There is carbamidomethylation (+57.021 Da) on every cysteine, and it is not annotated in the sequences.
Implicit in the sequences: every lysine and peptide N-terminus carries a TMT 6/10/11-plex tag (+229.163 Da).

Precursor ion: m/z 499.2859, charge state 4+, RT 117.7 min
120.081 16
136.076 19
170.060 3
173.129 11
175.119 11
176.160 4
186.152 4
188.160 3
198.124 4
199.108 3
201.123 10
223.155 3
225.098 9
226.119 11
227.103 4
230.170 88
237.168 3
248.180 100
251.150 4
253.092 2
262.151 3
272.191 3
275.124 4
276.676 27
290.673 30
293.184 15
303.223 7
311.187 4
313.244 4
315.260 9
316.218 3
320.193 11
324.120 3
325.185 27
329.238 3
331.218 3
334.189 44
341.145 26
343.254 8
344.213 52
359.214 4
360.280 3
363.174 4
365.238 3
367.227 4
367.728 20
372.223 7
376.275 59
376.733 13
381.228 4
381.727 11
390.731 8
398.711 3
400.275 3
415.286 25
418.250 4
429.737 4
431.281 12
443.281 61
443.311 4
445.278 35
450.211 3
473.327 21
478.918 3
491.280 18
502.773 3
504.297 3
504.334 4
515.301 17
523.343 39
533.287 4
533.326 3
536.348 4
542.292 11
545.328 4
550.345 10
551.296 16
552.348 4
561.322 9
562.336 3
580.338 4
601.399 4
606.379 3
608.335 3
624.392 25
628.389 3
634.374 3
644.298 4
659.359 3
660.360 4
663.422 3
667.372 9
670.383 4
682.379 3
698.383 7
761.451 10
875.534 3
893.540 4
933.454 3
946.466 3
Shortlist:
1. NVHSILPQDHTFK: 99%
Molecular formula: C85[13C]8H146N22[15N]2O24; Mass error: -0.3 ppm; Backbone bonds with an ion: 11 of 12; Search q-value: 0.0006; Neutral mass: 1993.114 Da
Ion assignments: 376.275 y1 | 523.343 y2 | 624.392 y3 | 761.451 y4 | 381.228 y4++ | 502.773 y6++ | 551.296 y7++ | 344.213 b1 | 443.281 b2 | 580.338 b3 | 290.673 b3++ | 667.372 b4 | 334.189 b4++ | 390.731 b5++ | 893.540 b6 | 606.379 y3-H2O | 372.223 y4-H2O++ | 429.737 y5-H2O++ | 542.292 y7-H2O++ | 325.185 b4-H2O++ | 381.727 b5-H2O++ | 875.534 b6-H2O | 608.335 b9-H2O++ | 316.218 a1 | 415.286 a2 | 552.348 a3 | 173.129 int SI-CO | 198.124 int PQ-CO | 201.123 int SI | 225.098 int HS | 226.119 int PQ | 253.092 int DH | 341.145 int PQD | 120.081 immonium F | 230.170 whole tag

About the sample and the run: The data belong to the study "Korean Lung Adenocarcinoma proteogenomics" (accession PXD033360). Organism: Homo sapiens. Sample conditions: material: lung tissue; clinical group: never-smoker lung adenocarcinoma without EGFR or ALK alteration; extract: tryptic peptides, high-pH reversed-phase fraction, global proteome; fraction: 9. The enzyme used for digestion was trypsin. MS2 spectra: HCD, acquired on Q Exactive.